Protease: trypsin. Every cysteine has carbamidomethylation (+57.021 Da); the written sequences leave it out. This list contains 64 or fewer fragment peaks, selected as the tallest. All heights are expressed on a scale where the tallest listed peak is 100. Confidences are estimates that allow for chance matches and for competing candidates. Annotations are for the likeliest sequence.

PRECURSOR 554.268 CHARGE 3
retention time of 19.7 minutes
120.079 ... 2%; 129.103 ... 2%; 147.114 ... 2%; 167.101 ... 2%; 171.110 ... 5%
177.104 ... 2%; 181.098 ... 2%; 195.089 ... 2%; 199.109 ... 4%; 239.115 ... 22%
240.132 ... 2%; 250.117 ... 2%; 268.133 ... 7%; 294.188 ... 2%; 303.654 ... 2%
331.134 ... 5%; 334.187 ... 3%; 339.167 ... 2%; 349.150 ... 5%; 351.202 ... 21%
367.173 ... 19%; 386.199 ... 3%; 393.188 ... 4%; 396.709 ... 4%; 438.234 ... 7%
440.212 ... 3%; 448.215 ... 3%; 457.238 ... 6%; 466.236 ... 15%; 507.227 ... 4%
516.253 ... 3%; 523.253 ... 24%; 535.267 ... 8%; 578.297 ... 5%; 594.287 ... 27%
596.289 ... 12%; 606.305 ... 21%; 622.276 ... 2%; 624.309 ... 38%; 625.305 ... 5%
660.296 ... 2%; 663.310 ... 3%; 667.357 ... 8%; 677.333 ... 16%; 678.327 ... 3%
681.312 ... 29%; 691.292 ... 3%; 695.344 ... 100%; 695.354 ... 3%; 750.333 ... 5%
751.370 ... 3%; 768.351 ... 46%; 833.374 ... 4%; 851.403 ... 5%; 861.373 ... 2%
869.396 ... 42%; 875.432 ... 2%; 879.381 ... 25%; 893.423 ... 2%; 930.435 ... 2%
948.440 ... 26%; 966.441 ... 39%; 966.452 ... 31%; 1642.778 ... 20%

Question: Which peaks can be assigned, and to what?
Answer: 147.114 y1 +K | 294.188 y2 +F | 351.202 y3 +G | 523.253 y5 +GD | 594.287 y6 +A | 681.312 y7 +S | 768.351 y8 +S | 869.396 y9 +T | 966.452 y10 +P | 239.115 b2 +TH | 367.173 b3 +Q | 466.236 b4 +V | 624.309 b6 +SA | 695.344 b7 +A | 396.709 b8++ +P | 129.103 y1-H2O | 448.215 y4-H2O | 663.310 y7-H2O | 750.333 y8-H2O | 851.403 y9-H2O | 948.440 y10-H2O | 535.267 b5-H2O | 268.133 b5-H2O++ | 606.305 b6-H2O | 303.654 b6-H2O++ | 677.333 b7-H2O | 678.327 b7-NH3 | 875.432 b9-H2O | 667.357 a7 | 171.110 internal PT-CO | 181.098 internal PT-H2O | 199.109 internal PT | 240.132 internal AAP | 386.199 internal QVSA | 120.079 Imm-F | 625.305 b6 isotope

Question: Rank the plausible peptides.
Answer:
1) THQVSAAPTSSAGDGFK (confidence 0.99)

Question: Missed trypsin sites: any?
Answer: No, none.

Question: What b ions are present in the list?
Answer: b2, b3, b4, b6, b7 and b8.

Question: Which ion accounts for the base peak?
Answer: The peak at m/z 695.344 comes from b7, that is, the first 7 residues (THQVSAA), charge 1+.